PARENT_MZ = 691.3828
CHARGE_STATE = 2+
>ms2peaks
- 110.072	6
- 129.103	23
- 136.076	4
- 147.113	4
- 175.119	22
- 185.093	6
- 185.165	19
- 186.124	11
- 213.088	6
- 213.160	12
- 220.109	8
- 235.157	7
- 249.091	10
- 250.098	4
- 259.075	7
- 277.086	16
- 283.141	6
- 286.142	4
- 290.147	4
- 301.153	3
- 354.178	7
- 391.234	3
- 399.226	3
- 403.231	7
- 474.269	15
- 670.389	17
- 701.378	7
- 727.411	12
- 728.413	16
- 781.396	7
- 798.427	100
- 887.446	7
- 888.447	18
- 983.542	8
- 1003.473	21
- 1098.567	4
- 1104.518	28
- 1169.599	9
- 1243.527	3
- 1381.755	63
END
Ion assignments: 175.119 y1, 185.165 a2, 213.160 b2, 283.141 int. ANP, 286.142 int. VAD, 301.153 int. DGK, 399.226 b4, 701.378 y6, 781.396 y7-NH3, 798.427 y7, 983.542 y9, 1098.567 y10, 1169.599 y11, 1381.755 precursor
Leading candidate: LVADGKPPFANPR (prob. 99%)
Error: -0.2 ppm; Share of listed intensity explained: 50%; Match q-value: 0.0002; Taxon: Streptomyces rimosus; Observed mass: 1380.751 Da

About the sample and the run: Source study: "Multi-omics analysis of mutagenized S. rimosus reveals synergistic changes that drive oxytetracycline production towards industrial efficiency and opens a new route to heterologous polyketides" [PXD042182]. Organism: Streptomyces rimosus subsp. rimosus. Proteolytic enzyme: trypsin. MS/MS acquired on Q Exactive HF. Processing: isotope clusters collapsed and converted to charge 1; other peaks left as measured.